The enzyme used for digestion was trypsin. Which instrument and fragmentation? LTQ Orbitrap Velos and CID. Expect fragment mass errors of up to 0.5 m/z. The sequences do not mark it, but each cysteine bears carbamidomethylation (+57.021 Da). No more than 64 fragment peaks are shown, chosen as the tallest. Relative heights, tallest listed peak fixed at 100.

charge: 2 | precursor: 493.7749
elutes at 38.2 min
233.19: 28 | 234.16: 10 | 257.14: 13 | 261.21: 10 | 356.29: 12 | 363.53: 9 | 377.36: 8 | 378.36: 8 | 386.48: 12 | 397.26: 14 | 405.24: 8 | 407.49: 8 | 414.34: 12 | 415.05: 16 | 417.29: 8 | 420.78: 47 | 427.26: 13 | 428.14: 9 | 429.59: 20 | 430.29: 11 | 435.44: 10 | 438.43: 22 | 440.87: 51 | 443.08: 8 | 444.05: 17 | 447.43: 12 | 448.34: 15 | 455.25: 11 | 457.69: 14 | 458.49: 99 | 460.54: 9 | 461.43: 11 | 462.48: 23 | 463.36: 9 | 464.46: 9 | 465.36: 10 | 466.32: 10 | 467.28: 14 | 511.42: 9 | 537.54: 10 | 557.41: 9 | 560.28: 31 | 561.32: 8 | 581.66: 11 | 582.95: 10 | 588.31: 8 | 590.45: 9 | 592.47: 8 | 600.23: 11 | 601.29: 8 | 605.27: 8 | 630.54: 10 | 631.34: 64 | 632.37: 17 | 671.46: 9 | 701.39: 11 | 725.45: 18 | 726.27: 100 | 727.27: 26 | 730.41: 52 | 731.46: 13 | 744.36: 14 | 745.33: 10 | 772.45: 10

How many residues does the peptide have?
Peptide length = 9 residues.

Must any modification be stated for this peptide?
Yes, the peptide bears a heavy SILAC label on K9.

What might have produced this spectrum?
AGQVAYLEK(+8)
Certainty: near certain, 99%

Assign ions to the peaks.
y3 +LEK(+8) at 397.26, y4 +Y at 560.28, y5 +A at 631.34, y6 +V at 730.41, y8++ +GQ at 458.49, b3 +AGQ at 257.14, b5 +VA at 427.26, y4 iso1 at 561.32, y5 iso1 at 632.37, y6 iso1 at 731.46

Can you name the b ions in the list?
b3 and b5.

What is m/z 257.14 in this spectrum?
Identity of m/z 257.14: b3 - the first 3 residues (AGQ), charge 1+.

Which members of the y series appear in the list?
y3, y4, y5, y6 and y8.

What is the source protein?
Unconventional myosin-Va (MYO5A, Q9Y4I1), residues 752 to 760 (other genes whose proteins hold it: 2).